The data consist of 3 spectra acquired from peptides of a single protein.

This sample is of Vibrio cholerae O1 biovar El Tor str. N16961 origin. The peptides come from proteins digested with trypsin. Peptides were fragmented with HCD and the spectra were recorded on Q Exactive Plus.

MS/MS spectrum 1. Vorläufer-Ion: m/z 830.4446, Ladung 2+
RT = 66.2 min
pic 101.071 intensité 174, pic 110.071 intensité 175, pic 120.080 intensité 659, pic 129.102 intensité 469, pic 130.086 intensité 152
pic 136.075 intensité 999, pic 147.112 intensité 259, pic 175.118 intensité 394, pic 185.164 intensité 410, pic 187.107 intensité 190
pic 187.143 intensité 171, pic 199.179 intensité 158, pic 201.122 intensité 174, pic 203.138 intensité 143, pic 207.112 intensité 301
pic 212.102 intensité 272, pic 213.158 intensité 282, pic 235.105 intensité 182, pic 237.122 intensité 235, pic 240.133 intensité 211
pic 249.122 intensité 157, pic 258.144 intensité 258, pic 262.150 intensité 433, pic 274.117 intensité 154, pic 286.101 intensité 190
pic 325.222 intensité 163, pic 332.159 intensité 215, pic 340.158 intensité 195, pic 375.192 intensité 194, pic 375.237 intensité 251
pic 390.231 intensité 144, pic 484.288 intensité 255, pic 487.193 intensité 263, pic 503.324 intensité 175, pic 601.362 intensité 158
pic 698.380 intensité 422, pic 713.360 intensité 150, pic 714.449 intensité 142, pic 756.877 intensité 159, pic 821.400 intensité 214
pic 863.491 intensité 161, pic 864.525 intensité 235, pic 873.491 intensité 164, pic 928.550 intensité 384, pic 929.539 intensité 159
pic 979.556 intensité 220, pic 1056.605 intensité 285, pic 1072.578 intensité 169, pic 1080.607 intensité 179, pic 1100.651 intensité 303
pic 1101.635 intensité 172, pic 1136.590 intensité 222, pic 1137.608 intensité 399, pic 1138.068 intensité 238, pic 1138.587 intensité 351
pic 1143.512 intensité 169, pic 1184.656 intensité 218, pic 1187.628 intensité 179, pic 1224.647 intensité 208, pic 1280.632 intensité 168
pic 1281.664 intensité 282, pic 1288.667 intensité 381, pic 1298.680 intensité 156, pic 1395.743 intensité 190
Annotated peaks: 175.118 [y_1 +R], 375.192 [y_3 +AE], 601.362 [y_5 +LI], 714.449 [y_6 +L], 928.550 [y_8 +VD], 1056.605 [y_9 +Q], 1184.656 [y_10 +Q], 1395.743 [y_12 +PN], 698.380 [y_12^2], 1281.664 [y_11-17], 237.122 [a_2], 340.158 [int(PNQ)], 101.071 [Q immonium], 136.075 [Y immonium]
Ranking:
#1 YTPNQQVDLLIAER [90%]

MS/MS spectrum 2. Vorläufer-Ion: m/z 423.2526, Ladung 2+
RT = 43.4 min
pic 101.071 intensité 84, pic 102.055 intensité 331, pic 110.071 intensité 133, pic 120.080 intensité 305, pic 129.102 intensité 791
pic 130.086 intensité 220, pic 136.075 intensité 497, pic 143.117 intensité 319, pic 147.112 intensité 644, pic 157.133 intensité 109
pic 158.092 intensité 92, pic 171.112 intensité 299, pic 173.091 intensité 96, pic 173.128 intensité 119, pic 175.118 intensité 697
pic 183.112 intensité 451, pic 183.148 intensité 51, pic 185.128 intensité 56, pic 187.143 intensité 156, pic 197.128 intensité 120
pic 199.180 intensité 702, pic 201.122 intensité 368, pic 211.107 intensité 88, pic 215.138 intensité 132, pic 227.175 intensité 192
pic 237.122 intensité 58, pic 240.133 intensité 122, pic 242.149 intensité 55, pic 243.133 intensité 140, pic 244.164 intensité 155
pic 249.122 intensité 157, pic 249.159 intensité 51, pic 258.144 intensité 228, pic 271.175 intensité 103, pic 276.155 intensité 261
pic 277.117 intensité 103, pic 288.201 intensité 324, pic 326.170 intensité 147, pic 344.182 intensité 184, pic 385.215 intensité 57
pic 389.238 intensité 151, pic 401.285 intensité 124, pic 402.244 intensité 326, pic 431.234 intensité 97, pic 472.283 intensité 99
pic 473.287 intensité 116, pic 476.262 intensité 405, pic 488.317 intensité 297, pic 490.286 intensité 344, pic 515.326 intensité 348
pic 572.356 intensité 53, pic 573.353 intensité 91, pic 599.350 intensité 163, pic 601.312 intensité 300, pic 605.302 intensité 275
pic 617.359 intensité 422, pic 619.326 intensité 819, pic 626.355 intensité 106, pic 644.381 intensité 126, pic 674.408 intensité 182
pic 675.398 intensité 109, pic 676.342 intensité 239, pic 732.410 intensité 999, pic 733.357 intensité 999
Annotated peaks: 147.112 [y_1 +K], 276.155 [y_2 +E], 389.238 [y_3 +L], 490.286 [y_4 +T], 619.326 [y_5 +E], 732.410 [y_6 +L], 227.175 [b_2 +IL], 129.102 [y_1-18], 130.086 [y_1-17], 258.144 [y_2-18], 601.312 [y_5-18], 199.180 [a_2], 326.170 [int(LET-18)], 344.182 [int(LET)], 102.055 [E immonium]
Ranking:
#1 ILETLEK [98%]

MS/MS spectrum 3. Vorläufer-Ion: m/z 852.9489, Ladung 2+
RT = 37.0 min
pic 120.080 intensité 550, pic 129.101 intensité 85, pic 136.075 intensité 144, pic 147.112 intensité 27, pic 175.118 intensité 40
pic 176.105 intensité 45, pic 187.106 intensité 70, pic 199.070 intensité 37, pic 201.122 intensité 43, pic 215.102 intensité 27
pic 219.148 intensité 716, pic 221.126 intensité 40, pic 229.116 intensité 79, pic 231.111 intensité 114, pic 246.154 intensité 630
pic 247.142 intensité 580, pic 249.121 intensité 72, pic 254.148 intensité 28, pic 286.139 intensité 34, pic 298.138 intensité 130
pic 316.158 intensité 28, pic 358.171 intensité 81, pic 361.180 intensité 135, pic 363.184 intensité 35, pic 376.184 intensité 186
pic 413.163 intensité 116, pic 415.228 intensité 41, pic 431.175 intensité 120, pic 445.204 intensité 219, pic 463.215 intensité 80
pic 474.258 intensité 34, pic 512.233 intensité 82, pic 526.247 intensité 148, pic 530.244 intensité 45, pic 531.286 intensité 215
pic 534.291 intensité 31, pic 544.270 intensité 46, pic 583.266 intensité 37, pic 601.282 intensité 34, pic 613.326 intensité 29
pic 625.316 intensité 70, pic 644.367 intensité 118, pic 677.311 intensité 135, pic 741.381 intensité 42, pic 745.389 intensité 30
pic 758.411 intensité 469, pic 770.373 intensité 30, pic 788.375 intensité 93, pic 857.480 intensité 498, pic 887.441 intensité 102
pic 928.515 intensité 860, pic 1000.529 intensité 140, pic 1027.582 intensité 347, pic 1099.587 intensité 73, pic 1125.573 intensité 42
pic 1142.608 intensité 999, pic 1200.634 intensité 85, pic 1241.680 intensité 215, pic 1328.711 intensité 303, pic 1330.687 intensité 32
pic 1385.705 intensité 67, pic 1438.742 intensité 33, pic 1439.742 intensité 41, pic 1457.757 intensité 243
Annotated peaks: 147.112 [y_1 +K], 363.184 [y_3 +TD], 526.247 [y_4 +Y], 625.316 [y_5 +V], 788.375 [y_6 +Y], 887.441 [y_7 +V], 1000.529 [y_8 +L], 1099.587 [y_9 +V], 1200.634 [y_10 +T], 1328.711 [y_11 +Q], 1385.705 [y_12 +G], 249.121 [b_2 +FT], 129.101 [y_1-18], 770.373 [y_6-18], 1438.742 [y_13-18], 1439.742 [y_13-17], 231.111 [b_2-18], 221.126 [a_2], 358.171 [int(TAGQ)], 120.080 [F immonium], 136.075 [Y immonium]
Ranking:
#1 FTAGQTVLVYVYTDK [99%]
Probably mixed in: FVESVDVAVNLGIDAR, 2+, precursor 852.45. Ions: 175.118 [y_1], 246.154 [y_2], 247.142 [b_2], 361.180 [y_3], 376.184 [b_3], 463.215 [b_4], 531.286 [y_5], 644.367 [y_6], 677.311 [b_6], 758.411 [y_7], 857.480 [y_8], 928.515 [y_9], 1027.582 [y_10], 1142.608 [y_11], 1241.680 [y_12]

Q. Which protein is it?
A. S1 motif domain-containing protein (VC_1503, Q9KRY0).

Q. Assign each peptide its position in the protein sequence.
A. FTAGQTVLVYVYTDK (129-143), YTPNQQVDLLIAER (165-178), ILETLEK (242-248).

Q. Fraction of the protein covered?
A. The peptides cover 36 of the 298 residues, i.e. 12%.